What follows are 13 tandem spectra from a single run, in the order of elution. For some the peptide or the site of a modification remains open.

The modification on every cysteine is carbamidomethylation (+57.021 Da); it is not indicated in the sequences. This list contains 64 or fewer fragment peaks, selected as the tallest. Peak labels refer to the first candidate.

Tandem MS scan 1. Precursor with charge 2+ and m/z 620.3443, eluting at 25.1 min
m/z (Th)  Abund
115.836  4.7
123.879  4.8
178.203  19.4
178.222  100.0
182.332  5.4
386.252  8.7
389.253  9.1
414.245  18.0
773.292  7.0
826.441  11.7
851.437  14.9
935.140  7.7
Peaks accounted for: 386.25 [a4] | 389.25 [y2] | 414.25 [b4] | 826.44 [y7] | 851.44 [b9]
Match: RSAVPPGADK[+114.0429]K (weak, 55%)
Measured neutral mass: 1238.674 Da

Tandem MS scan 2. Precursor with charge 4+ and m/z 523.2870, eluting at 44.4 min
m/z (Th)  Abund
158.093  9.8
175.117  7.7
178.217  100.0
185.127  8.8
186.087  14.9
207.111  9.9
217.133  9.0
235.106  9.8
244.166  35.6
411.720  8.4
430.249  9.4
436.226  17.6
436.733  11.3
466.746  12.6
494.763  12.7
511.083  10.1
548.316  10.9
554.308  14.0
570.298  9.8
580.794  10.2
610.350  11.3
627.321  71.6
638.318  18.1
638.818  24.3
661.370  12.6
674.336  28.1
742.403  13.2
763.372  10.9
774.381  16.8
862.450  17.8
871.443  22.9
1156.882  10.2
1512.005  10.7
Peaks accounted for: 186.09 [int. GGA] | 217.13 [b4-NH3++] | 436.23 [y9++] | 570.30 [y6] | 610.35 [b11++] | 627.32 [y7] | 661.37 [b7-H2O] | 774.38 [y8] | 871.44 [y9]
Match: KAHLGTALK[+114.0429]ANPFGGASHAK (weak, 40%); or K[+114.0429]AHLGTALKANPFGGASHAK (very weak, 20%)
The fragments leave the site open.
Measured neutral mass: 2089.119 Da

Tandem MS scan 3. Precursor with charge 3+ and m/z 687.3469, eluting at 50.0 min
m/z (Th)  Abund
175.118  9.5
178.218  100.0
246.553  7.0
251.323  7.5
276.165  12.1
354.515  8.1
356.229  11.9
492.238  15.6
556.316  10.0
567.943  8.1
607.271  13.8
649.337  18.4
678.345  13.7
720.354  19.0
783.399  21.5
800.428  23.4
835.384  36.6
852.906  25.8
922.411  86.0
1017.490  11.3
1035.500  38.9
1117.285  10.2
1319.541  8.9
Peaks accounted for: 175.12 [y1] | 276.17 [y2] | 356.23 [b3] | 492.24 [y4] | 607.27 [y5] | 678.35 [b6-H2O] | 720.35 [y6] | 783.40 [b7] | 835.38 [y7] | 852.91 [y14++] | 922.41 [y8] | 1017.49 [y9-H2O] | 1035.50 [y9]
Match: KINPENSK[+114.0429]LSDLDSETR (strong, 95%)
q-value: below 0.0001
Protein: Nuclear migration protein nudC (NUDC, Q9Y266)
Species: Homo sapiens
Measured neutral mass: 2059.019 Da
Order taken from the database: K1-N3, P4-S7, S14-E15

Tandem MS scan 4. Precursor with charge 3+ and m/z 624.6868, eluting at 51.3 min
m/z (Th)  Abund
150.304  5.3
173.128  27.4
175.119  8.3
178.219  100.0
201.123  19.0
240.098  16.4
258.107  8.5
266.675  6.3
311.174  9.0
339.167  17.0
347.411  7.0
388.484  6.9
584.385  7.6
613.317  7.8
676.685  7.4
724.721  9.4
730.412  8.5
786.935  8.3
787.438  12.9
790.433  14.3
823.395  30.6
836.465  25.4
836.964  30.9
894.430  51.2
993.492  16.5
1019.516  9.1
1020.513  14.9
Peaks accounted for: 173.13 [a2] | 175.12 [y1] | 201.12 [b2] | 584.39 [y5] | 786.94 [y12++] | 787.44 [y12++ 13C] | 836.47 [y13++] | 836.96 [y13++ 13C]
Match: TVVNK[+114.0429]DVFRDPALKR (strong, 85%)
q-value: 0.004
Protein: Large ribosomal subunit protein eL27 (RPL27, P61353)
Species: Homo sapiens
Measured neutral mass: 1871.039 Da
Order taken from the database: T1-V2, N4-D10, P11-K14

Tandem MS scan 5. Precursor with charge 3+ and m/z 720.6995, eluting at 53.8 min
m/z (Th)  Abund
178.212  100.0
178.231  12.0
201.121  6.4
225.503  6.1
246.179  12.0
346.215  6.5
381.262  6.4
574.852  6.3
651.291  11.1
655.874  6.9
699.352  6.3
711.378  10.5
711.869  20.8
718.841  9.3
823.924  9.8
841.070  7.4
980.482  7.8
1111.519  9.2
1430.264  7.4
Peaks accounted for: 246.18 [y2] | 718.84 [y12++] | 823.92 [y14++] | 1111.52 [y9]
Match: SPSK[+114.0429]PLPEVTDEYKNDVK (weak, 60%)
Measured neutral mass: 2159.077 Da

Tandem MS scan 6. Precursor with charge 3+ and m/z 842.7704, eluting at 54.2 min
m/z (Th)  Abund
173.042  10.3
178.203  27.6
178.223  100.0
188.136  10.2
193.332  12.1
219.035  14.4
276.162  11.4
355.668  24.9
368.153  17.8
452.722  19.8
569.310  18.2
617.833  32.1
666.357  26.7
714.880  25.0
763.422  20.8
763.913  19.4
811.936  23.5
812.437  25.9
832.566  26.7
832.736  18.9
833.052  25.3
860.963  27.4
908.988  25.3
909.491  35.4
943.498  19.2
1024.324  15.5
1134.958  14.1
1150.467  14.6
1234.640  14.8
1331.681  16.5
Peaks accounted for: 368.15 [b3-NH3] | 569.31 [y12++] | 617.83 [y13++] | 666.36 [y14++] | 714.88 [y15++] | 763.42 [y16++] | 811.94 [y17++] | 812.44 [y17++ 13C] | 908.99 [y19++] | 909.49 [y19++ 13C] | 943.50 [y10] | 1234.64 [y13] | 1331.68 [y14]
Match: QQQMPPPPPPPPPPPPAGGTGGKGK[+114.0429] (moderate, 80%); or QQQMPPPPPPPPPPPPAGGTGGK[+114.0429]GK (very weak, 10%)
The fragments leave the site open.
Protein: Insulin receptor substrate 4 (IRS4, O14654)
Species: Homo sapiens
Measured neutral mass: 2525.289 Da

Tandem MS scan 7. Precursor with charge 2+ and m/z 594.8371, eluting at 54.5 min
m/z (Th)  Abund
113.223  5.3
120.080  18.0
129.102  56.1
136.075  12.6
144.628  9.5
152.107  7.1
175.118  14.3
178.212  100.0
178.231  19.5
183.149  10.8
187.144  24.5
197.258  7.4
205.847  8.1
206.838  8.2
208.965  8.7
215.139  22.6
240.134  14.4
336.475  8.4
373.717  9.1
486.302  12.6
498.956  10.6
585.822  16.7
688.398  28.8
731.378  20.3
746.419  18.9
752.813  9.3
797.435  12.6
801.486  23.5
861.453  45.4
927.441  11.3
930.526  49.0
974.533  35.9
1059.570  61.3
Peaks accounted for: 129.10 [y1-H2O] | 187.14 [a2] | 215.14 [b2] | 373.72 [y5++] | 486.30 [y3] | 585.82 [p-H2O++] | 746.42 [y5] | 861.45 [y6] | 974.53 [y7]
Match: LTLDLM[+15.9949]K[+114.0429]PK (moderate, 80%); or LTLDLM[+15.9949]KPK[+114.0429] (very weak, 5%)
The fragments leave the site open.
Protein: Ankyrin repeat domain-containing protein 13A (ANKRD13A, Q8IZ07)
Species: Homo sapiens
Measured neutral mass: 1187.660 Da
Another precursor seems to contribute: KEELTLEGIR, charge 2, m/z 594.34; its peaks: 175.12 [y1] | 688.40 [y6] | 801.49 [y7] | 930.53 [y8] | 1059.57 [y9]

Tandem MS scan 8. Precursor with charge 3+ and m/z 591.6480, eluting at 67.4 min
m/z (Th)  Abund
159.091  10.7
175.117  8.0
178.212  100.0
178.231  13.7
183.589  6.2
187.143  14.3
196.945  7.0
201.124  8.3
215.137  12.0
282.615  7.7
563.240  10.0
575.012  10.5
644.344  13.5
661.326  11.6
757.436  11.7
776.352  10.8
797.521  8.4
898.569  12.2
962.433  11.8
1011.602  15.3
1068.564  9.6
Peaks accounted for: 159.09 [imm W] | 175.12 [y1] | 187.14 [a2] | 215.14 [b2] | 661.33 [y6] | 776.35 [y7] | 962.43 [y8]
Match: TIK[+114.0429]LQIWDTAGQER (strong, 90%)
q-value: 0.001
Measured neutral mass: 1771.922 Da
Order taken from the database: T1-I2, K3-I6, T9-E13

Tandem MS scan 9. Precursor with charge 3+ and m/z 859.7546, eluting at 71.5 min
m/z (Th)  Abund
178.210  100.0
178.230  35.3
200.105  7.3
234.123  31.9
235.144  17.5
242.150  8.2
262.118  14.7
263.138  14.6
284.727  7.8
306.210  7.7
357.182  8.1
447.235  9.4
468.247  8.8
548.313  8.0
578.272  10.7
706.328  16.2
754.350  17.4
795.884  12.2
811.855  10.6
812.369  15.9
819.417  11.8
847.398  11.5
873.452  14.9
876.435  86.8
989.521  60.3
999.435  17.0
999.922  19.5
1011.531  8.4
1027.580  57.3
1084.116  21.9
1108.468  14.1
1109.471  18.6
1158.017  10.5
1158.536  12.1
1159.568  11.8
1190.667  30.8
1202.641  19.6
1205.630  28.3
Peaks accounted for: 234.12 [a2] | 262.12 [b2] | 447.24 [y4] | 578.27 [y5] | 706.33 [y6] | 819.42 [y7] | 876.44 [y8] | 989.52 [y9] | 1202.64 [y11]
Match: NFSDNQLQEGK[+114.0429]NVIGLQMGTNR (strong, 90%)
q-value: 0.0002
Protein: Transgelin-2 (TAGLN2, P37802)
Species: Homo sapiens
Measured neutral mass: 2576.242 Da
Order taken from the database: N1-F2, S3-K11, N12-V13, G19-R22

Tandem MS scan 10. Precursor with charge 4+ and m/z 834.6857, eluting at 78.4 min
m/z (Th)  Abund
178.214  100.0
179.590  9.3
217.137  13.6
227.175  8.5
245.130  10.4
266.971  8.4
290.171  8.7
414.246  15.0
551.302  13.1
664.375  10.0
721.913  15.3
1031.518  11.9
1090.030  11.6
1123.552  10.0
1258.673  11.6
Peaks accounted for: 217.14 [a2] | 245.13 [b2] | 414.25 [y4] | 551.30 [y5]
Match: MIQDGK[+114.0429]GDVTITNDGATILKQMQVLHPAAR (very weak, 30%); or MIQDGKGDVTITNDGATILK[+114.0429]QMQVLHPAAR (very weak, 30%)
The fragments leave the site open.
Measured neutral mass: 3334.714 Da

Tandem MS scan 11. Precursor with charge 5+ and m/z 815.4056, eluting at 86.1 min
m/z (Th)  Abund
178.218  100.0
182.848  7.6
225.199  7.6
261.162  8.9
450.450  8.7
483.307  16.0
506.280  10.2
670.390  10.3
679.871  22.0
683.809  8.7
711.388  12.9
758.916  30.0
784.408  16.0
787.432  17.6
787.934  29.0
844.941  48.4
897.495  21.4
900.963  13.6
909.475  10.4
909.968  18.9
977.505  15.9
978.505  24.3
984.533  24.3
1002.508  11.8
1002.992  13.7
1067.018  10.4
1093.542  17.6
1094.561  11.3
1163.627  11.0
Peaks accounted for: 261.16 [int. LF] | 483.31 [b4] | 506.28 [y14+++] | 670.39 [b10++] | 758.92 [y14++] | 784.41 [b6] | 787.43 [y15++] | 787.93 [y15++ 13C] | 844.94 [y16++] | 897.50 [b7] | 900.96 [y17-NH3++] | 909.48 [y17++] | 984.53 [b8] | 1002.51 [y19++] | 1067.02 [y20++] | 1093.54 [y21-H2O++]
Match: RLNVWDLSK[+114.0429]IGEEQSAEDAEDGPPELLFIHGGHTAK (strong, 90%)
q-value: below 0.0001
Protein: Histone-binding protein RBBP7 (RBBP7, Q16576)
Species: Homo sapiens
Measured neutral mass: 4071.992 Da
Order taken from the database: R1-V4, W5-D6, K9-I10, G11-A16, D18-A19, P23-K36

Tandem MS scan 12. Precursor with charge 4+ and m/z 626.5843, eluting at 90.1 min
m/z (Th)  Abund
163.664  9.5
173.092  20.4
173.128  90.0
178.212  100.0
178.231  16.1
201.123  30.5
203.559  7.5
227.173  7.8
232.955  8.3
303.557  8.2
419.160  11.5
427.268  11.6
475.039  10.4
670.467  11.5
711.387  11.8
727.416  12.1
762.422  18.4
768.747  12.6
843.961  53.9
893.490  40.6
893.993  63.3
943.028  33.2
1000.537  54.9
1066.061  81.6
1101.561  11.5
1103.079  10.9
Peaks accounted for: 173.09 [int. TA] | 173.13 [a2] | 201.12 [b2] | 419.16 [int. TAMD] | 762.42 [y14++] | 843.96 [y15++] | 893.49 [y16++] | 893.99 [y16++ 13C] | 943.03 [y17++] | 1000.54 [y18++] | 1066.06 [y19++] | 1101.56 [y20++]
Match: TVTAMDVVYALKRQGRTLYGFGG (strong, 90%)
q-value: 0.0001
Protein: Histone H4 (H4C1, P62805)
Species: Homo sapiens
Measured neutral mass: 2502.308 Da
Order taken from the database: T1-V2, A10-G23

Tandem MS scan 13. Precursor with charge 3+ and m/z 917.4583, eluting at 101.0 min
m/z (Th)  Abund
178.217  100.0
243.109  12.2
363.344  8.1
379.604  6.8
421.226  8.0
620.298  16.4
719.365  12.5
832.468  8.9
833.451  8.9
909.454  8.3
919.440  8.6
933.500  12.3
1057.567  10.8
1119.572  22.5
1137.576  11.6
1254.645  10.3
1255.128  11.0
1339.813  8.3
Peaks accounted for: 243.11 [b2] | 620.30 [y5] | 719.37 [y6] | 832.47 [y7] | 933.50 [y8] | 1057.57 [y17++] | 1119.57 [y9] | 1137.58 [y18++] | 1254.65 [y20++]
Match: NQSFCPTVNLDK[+114.0429]LWTLVSEQTR (strong, 90%)
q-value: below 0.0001
Protein: Large ribosomal subunit protein uL15 (RPL27A, P46776)
Species: Homo sapiens
Measured neutral mass: 2749.353 Da
Order taken from the database: N1-Q2, S3-F4, P6-L13, S18-R22

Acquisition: Sample organism: Homo sapiens. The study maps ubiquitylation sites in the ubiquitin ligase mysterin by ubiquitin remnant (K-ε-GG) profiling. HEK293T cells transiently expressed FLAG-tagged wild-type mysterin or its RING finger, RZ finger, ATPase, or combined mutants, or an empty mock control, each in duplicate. Conditions of this sample: strain: HEK293T; material: cells; genotype: mysterin RZ finger mutant (H4509A) overexpression; extract: K-ε-GG ubiquitin remnant peptide enrichment. enzyme=trypsin. Spectra were acquired by HCD fragmentation; the instrument was Orbitrap Fusion Lumos.